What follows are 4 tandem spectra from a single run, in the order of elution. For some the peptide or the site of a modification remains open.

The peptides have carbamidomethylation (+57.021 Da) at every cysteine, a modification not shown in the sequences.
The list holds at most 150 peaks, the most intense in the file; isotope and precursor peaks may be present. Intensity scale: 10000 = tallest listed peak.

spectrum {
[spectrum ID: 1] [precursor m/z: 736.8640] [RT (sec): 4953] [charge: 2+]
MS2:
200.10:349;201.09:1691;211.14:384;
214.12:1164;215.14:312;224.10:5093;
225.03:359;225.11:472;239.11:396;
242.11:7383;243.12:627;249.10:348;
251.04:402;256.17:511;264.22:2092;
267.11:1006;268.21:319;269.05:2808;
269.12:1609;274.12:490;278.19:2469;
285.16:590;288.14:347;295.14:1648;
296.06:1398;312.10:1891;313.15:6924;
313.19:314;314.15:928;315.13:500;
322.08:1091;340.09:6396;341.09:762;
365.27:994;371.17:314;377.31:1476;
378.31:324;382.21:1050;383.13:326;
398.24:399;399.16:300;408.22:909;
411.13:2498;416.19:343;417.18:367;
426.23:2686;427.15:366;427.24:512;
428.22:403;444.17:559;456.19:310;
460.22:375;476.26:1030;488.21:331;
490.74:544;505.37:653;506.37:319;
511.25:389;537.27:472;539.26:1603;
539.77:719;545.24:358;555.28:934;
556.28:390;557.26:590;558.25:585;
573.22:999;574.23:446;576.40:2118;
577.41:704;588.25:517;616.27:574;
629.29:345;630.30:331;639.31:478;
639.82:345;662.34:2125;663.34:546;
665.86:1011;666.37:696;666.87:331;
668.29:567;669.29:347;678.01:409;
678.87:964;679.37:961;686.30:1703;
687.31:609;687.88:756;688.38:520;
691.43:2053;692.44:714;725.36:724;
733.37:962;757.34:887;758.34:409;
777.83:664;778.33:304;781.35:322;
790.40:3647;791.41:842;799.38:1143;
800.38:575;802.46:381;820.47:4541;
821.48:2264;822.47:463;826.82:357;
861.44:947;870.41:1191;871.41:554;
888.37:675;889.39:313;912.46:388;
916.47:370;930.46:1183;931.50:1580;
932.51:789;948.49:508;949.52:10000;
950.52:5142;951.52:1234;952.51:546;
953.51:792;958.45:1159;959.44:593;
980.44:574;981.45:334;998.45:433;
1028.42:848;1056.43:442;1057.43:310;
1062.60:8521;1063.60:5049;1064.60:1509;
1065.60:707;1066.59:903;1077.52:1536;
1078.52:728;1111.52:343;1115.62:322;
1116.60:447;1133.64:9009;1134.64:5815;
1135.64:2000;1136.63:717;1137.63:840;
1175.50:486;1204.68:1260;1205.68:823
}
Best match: S[+79.9663]TAALEEDAQILK[+4.0251]
Chance of being right: 0.90
Runners-up: ST[+79.9663]AALEEDAQILK[+4.0251], 0.10
Fragment ions under the best match:
| m/z | ion |
|---|---|
| 949.52 | y_8 |
| 1133.64 | y_10 |
| 1062.60 | y_9 |
| 242.11 | b_3-H3PO4 |
| 313.15 | b_4-H3PO4 |
| 340.09 | b_3 |
| 1134.64 | y_10 M+1 |
| 950.52 | y_8 M+1 |
| 1063.60 | y_9 M+1 |
| 820.47 | y_7 |
| 269.05 | b_2 |
| 426.23 | b_5-H3PO4 |
| 411.13 | b_4 |
| 821.48 | y_7 M+1 |
| 576.40 | y_5 |
| 264.22 | y_2 |
| 691.43 | y_6 |
| 1135.64 | y_10 M+2 |
| 312.10 | a_3 |
| 931.50 | y_8-H2O |
| 1064.60 | y_9 M+2 |
| 377.31 | y_3 |
| 1204.68 | y_11 |
| 951.52 | y_8 M+2 |
| 322.08 | b_3-H2O |
| 555.28 | b_6-H3PO4 |
| 314.15 | b_4-H3PO4 M+1 |
| 1205.68 | y_11 M+1 |
| 932.51 | y_8-H2O M+1 |
| 341.09 | b_3 M+1 |
| 687.88 | p-H3PO4²⁺ |
| 692.44 | y_6 M+1 |
| 1065.60 | y_9 M+3 |
| 577.41 | y_5 M+1 |
| 243.12 | b_3-H3PO4 M+1 |
| 444.17 | int EDAQ |
| 688.38 | p-H3PO4²⁺ M+1 |
| 427.24 | b_5-H3PO4 M+1 |
| 256.17 | int AAL |
| 315.13 | int DAQ |
| 822.47 | y_7 M+2 |
| 1116.60 | y_10-NH3 |
| 998.45 | b_10-H3PO4 |
| 428.22 | int DAQI |
| 251.04 | b_2-H2O |
| 556.28 | b_6-H3PO4 M+1 |
| 802.46 | y_7-H2O |
| 200.10 | int AQ |
| 1111.52 | b_11-H3PO4 |
| 383.13 | a_4 |
| 378.31 | y_3 M+1 |
| 1115.62 | y_10-H2O |
| 313.19 | int AQI |

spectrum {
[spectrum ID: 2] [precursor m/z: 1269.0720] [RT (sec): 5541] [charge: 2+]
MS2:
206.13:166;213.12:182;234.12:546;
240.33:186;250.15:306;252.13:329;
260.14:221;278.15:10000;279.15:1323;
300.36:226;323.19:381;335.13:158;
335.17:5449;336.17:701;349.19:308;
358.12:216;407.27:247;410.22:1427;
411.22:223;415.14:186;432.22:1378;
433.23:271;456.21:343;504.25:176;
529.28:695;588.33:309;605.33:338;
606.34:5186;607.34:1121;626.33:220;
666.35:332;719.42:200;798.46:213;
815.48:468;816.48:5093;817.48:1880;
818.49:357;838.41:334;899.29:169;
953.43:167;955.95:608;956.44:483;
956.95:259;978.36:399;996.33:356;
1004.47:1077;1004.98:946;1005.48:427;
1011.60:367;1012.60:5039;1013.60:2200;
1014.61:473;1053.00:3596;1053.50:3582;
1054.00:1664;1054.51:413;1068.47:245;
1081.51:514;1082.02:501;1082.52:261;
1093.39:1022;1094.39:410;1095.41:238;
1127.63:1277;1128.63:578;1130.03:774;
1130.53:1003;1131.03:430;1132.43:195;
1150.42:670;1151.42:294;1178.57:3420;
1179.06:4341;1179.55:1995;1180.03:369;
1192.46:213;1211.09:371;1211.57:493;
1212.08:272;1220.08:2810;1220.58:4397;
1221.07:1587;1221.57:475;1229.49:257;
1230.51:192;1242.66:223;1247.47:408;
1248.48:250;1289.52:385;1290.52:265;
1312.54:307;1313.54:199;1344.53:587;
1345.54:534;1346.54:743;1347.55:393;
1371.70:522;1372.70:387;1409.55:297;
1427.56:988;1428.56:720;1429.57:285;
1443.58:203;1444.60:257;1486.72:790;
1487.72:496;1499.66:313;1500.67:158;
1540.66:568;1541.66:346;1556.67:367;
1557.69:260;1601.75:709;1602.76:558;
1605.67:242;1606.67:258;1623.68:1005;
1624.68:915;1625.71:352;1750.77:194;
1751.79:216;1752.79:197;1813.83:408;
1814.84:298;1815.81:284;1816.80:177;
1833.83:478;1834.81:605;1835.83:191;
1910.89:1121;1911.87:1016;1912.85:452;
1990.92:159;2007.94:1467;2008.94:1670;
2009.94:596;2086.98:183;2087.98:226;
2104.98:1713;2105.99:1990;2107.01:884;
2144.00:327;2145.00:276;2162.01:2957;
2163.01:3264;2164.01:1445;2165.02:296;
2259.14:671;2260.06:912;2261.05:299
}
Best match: T[+79.9663]PPGPPPPDDDEDDPVPLPVSGDK[+4.0251]
Chance of being right: 0.99
Fragment ions:
| m/z | ion |
|---|---|
| 278.15 | b_3-H3PO4 |
| 335.17 | b_4-H3PO4 |
| 606.34 | y_6 |
| 816.48 | y_8 |
| 1012.60 | y_10 |
| 1220.58 | p-H3PO4²⁺ M+1 |
| 1053.00 | y_20²⁺ |
| 1053.50 | y_20²⁺ M+1 |
| 1178.57 | y_23²⁺ |
| 2163.01 | y_21 M+1 |
| 2162.01 | y_21 |
| 1220.08 | p-H3PO4²⁺ |
| 1013.60 | y_10 M+1 |
| 2105.99 | y_20 M+1 |
| 817.48 | y_8 M+1 |
| 2104.98 | y_20 |
| 2008.94 | y_19 M+1 |
| 1054.00 | y_20²⁺ M+2 |
| 2007.94 | y_19 |
| 2164.01 | y_21 M+2 |
| 410.22 | y_4 |
| 432.22 | b_5-H3PO4 |
| 279.15 | b_3-H3PO4 M+1 |
| 1127.63 | y_11 |
| 607.34 | y_6 M+1 |
| 1910.89 | y_18 |
| 1004.47 | y_19²⁺ |
| 1623.68 | b_16-H3PO4 |
| 1130.53 | y_22²⁺ M+1 |
| 1427.56 | b_14-H3PO4 |
| 1004.98 | y_19²⁺ M+1 |
| 1624.68 | b_16-H3PO4 M+1 |
| 2107.01 | y_20 M+2 |
| 1486.72 | y_14 |
| 1130.03 | y_22²⁺ |
| 1428.56 | b_14-H3PO4 M+1 |
| 1601.75 | y_15 |
| 336.17 | b_4-H3PO4 M+1 |
| 529.28 | b_6-H3PO4 |
| 955.95 | y_18²⁺ |
| 2009.94 | y_19 M+2 |
| 1128.63 | y_11 M+1 |
| 1602.76 | y_15 M+1 |
| 1371.70 | y_13 |
| 1081.51 | y_21²⁺ |
| 1082.02 | y_21²⁺ M+1 |
| 1487.72 | y_14 M+1 |
| 956.44 | y_18²⁺ M+1 |
| 1833.83 | b_18-H3PO4 |
| 1014.61 | y_10 M+2 |
| 1131.03 | y_22²⁺ M+2 |
| 1005.48 | y_19²⁺ M+2 |
| 1054.51 | y_20²⁺ M+3 |
| 1813.83 | y_17 |
| 1372.70 | y_13 M+1 |
| 323.19 | y_3 |
| 456.21 | int PVSGD |
| 838.41 | b_9-H3PO4 |
| 252.13 | int PPG |
| 2144.00 | y_21-H2O |
| 588.33 | y_6-H2O |
| 349.19 | int PPGP |
| 1312.54 | b_13-H3PO4 |
| 1814.84 | y_17 M+1 |
| 2165.02 | y_21 M+3 |
| 1429.57 | b_14-H3PO4 M+2 |
| 2145.00 | y_21-H2O M+1 |
| 433.23 | b_5-H3PO4 M+1 |
| 1082.52 | y_21²⁺ M+2 |
| 956.95 | y_18²⁺ M+2 |
| 407.27 | int PVPL |
| 1068.47 | b_11-H3PO4 |
| 2087.98 | y_20-H2O M+1 |
| 411.22 | y_4 M+1 |
| 1242.66 | y_12 |
| 626.33 | b_7-H3PO4 |
| 358.12 | b_3-H2O |
| 798.46 | y_8-H2O |
| 719.42 | y_7 |
| 1313.54 | b_13-H3PO4 M+1 |
| 415.14 | b_4-H2O |
| 2086.98 | y_20-H2O |
| 504.25 | int PPPPD |
| 953.43 | b_10-H3PO4 |
| 1990.92 | y_19-NH3 |

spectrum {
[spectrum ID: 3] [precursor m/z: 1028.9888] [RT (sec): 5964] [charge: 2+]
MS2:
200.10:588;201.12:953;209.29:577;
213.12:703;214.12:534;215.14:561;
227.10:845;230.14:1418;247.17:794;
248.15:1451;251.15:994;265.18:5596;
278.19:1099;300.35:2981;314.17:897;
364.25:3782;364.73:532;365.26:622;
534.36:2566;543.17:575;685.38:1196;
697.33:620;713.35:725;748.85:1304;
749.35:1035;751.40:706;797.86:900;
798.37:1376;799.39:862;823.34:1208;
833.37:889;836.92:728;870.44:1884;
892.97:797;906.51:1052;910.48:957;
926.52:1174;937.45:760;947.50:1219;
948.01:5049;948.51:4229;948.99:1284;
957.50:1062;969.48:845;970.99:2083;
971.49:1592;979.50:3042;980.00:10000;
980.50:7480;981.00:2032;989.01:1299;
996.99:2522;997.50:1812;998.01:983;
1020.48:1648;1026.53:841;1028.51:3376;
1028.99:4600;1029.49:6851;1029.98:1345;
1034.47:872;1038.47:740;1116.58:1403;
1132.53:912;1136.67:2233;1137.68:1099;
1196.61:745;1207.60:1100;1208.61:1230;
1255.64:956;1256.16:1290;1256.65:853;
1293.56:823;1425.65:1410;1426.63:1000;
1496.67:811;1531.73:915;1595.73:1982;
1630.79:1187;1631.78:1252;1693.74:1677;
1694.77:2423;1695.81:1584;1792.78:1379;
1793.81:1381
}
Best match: SSLGDM[+15.9949]FS[+79.9663]PIR[+6.0201]DDAVVNK[+4.0251]
Chance of being right: 0.85
Runners-up: none of these, 0.15
Fragment ions:
| m/z | ion |
|---|---|
| 980.00 | p-H3PO4²⁺ |
| 980.50 | p-H3PO4²⁺ M+1 |
| 1029.49 | p²⁺ M+1 |
| 265.18 | y_2 |
| 1028.99 | p²⁺ |
| 364.25 | y_3 |
| 534.36 | y_5 |
| 996.99 | p-CH4SO²⁺ |
| 1694.77 | y_14-H2O |
| 1136.67 | y_10 |
| 981.00 | p-H3PO4²⁺ M+2 |
| 1595.73 | b_15-H3PO4 |
| 997.50 | p-CH4SO²⁺ M+1 |
| 1693.74 | b_15 |
| 1020.48 | p-NH3²⁺ |
| 248.15 | y_2-NH3 |
| 1425.65 | b_13-H3PO4 |
| 1792.78 | b_16 |
| 798.37 | b_15-H3PO4²⁺ |
| 1029.98 | p²⁺ M+2 |
| 748.85 | b_14-H3PO4²⁺ |
| 823.34 | b_8-H3PO4 |
| 926.52 | y_8 |
| 749.35 | b_14-H3PO4²⁺ M+1 |
| 998.01 | p-CH4SO²⁺ M+2 |
| 201.12 | int SL |
| 799.39 | y_13²⁺ |
| 1293.56 | b_11 |
| 1496.67 | b_14-H3PO4 |
| 892.97 | y_16-H3PO4²⁺ |
| 247.17 | y_2-H2O |
| 365.26 | y_3 M+1 |
| 214.12 | int VN |

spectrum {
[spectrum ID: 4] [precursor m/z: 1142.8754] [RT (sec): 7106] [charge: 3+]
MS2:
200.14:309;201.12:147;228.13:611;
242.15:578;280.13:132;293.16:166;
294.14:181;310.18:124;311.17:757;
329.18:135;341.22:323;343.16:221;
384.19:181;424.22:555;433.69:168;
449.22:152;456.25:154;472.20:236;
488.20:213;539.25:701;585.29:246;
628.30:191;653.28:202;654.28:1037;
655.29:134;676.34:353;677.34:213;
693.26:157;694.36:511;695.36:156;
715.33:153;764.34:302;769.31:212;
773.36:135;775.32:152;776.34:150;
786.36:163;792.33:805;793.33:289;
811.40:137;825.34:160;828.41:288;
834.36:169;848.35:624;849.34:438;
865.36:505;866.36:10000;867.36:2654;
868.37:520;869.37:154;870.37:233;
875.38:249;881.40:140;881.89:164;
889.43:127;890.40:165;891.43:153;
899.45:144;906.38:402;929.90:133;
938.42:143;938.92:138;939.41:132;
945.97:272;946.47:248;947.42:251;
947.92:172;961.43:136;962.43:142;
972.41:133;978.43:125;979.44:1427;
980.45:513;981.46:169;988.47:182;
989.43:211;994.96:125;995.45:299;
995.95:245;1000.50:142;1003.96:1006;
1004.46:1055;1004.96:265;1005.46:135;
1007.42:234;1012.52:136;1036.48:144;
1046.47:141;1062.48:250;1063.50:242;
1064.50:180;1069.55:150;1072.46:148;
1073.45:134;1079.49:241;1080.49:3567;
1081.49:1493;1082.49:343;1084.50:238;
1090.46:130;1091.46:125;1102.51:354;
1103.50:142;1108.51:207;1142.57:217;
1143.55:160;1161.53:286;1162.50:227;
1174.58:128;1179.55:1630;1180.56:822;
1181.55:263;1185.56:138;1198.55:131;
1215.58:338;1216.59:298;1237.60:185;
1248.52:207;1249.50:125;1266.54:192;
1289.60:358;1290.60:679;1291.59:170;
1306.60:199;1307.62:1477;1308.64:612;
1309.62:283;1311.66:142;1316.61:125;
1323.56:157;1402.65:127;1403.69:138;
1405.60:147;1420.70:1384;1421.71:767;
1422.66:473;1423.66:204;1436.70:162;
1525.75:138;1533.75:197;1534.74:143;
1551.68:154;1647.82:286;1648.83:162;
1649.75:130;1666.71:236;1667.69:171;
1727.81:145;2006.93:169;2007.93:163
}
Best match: INSS[+79.9663]PNVNTTASGVEDLNIIQVTIPDDDNER[+6.0201]
Chance of being right: 0.75
Runners-up: INS[+79.9663]SPNVNTTASGVEDLNIIQVTIPDDDNER[+6.0201], 0.25
Fragment ions under the best match:
| m/z | ion |
|---|---|
| 866.36 | y_7 |
| 1080.49 | y_9 |
| 867.36 | y_7 M+1 |
| 1179.55 | y_10 |
| 1081.49 | y_9 M+1 |
| 1307.62 | y_11 |
| 979.44 | y_8 |
| 1420.70 | y_12 |
| 654.28 | y_5 |
| 1180.56 | y_10 M+1 |
| 792.33 | b_7 |
| 1421.71 | y_12 M+1 |
| 311.17 | int PNV |
| 539.25 | y_4 |
| 1290.60 | y_11-NH3 |
| 848.35 | y_7-H2O |
| 228.13 | b_2 |
| 242.15 | int IQ |
| 868.37 | y_7 M+2 |
| 980.45 | y_8 M+1 |
| 694.36 | b_7-H3PO4 |
| 849.34 | y_7-NH3 |
| 906.38 | b_8 |
| 1289.60 | y_11-H2O |
| 1082.49 | y_9 M+2 |
| 341.22 | int LNI |
| 200.14 | a_2 |
| 793.33 | b_7 M+1 |
| 1647.82 | y_14 |
| 1309.62 | y_24-NH3²⁺ |
| 1062.48 | y_9-H2O |
| 472.20 | int EDLN |
| 1666.71 | b_16 |
| 1007.42 | b_9 |
| 343.16 | int DLN |
| 769.31 | y_6 |
| 1248.52 | b_12-H2O |
| 1266.54 | b_12 |
| 384.19 | b_4-H3PO4 |
| 1291.59 | y_11-NH3 M+1 |
| 2006.93 | b_19 |
| 981.46 | y_8 M+2 |
| 433.69 | y_7²⁺ |
| 293.16 | y_2-NH3 |
| 2007.93 | b_19 M+1 |
| 1648.83 | y_14 M+1 |
| 693.26 | b_6 |
| 1323.56 | b_13 |
| 695.36 | b_7-H3PO4 M+1 |
| 456.25 | int DLNI |
| 1551.68 | b_15 |
| 869.37 | y_7 M+3 |
| 201.12 | int VT |
| 1405.60 | b_14-NH3 |
| 962.43 | y_8-NH3 |
| 1403.69 | y_12-NH3 |
| 961.43 | y_8-H2O |
| 329.18 | int QVT |
| 655.29 | y_5 M+1 |
| 1090.46 | b_10-H2O |
| 1091.46 | b_10-H2O M+1 |
| 310.18 | y_2 |

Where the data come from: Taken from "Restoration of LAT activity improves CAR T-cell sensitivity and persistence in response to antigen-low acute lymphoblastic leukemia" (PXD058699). The sample is from Homo sapiens. Experimental condition: strain: Jurkat (CD22BBz CAR clone) co-incubated with NALM6; material: cells; time: 15 min co-incubation; extract: phosphopeptides (TiO2 and Fe-NTA enrichment); fraction: high pH fraction 11. Proteins were subjected to digestion with trypsin. Measured on Q Exactive HF-X (HCD).